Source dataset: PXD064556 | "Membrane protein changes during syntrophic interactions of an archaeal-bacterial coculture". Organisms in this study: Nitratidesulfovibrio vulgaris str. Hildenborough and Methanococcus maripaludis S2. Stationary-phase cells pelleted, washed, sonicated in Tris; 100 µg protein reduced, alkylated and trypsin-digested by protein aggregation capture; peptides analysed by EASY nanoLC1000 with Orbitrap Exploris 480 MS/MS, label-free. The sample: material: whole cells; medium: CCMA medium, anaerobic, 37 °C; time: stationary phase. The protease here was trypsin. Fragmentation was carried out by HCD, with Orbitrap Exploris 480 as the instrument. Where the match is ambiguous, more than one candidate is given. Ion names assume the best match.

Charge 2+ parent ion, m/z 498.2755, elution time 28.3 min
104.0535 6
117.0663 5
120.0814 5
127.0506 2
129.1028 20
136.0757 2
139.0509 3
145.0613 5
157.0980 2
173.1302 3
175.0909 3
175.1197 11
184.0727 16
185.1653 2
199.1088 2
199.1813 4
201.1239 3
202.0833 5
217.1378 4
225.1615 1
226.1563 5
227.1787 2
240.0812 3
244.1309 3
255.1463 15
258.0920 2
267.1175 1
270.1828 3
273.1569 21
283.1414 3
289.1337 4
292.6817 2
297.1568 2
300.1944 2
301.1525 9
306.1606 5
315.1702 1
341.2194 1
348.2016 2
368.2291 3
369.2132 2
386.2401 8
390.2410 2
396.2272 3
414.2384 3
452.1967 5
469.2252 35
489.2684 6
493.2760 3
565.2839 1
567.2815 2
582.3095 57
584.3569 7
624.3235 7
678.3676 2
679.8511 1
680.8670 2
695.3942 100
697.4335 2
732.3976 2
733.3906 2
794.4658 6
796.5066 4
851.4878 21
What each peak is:
  104.0535 imm M
  117.0663 a2
  127.0506 b2-H2O
  129.1028 int(GV-CO)
  136.0757 imm Y
  145.0613 b2
  157.0980 int(GV)
  175.1197 y1
  184.0727 b3-H2O
  199.1813 int(LL-CO)
  202.0833 b3
  227.1787 int(LL)
  244.1309 int(SGV)
  270.1828 int(GVL)
  273.1569 a4
  283.1414 b4-H2O
  289.1337 y2-NH3
  301.1525 b4
  306.1606 y2
  348.2016 y5^2+
  386.2401 a5
  390.2410 int(LLY)
  396.2272 b5-H2O
  414.2384 b5
  452.1967 y3-NH3
  469.2252 y3
  489.2684 precursor-H2O^2+
  565.2839 y4-NH3
  582.3095 y4
  678.3676 y5-NH3
  695.3942 y5
  794.4658 y6
  851.4878 y7
Best match: GSGVLLYMR (prob. 99%)
Mods: none | Theoretical neutral mass: 994.5270 Da | Precursor mass error: +9.5 ppm | Matched intensity: 79% | Protein: Riboflavin biosynthesis protein RibBA (ribAB, Q72CT4) | Location: 286-294 | Species: Nitratidesulfovibrio vulgaris | Observed mass: 994.536 Da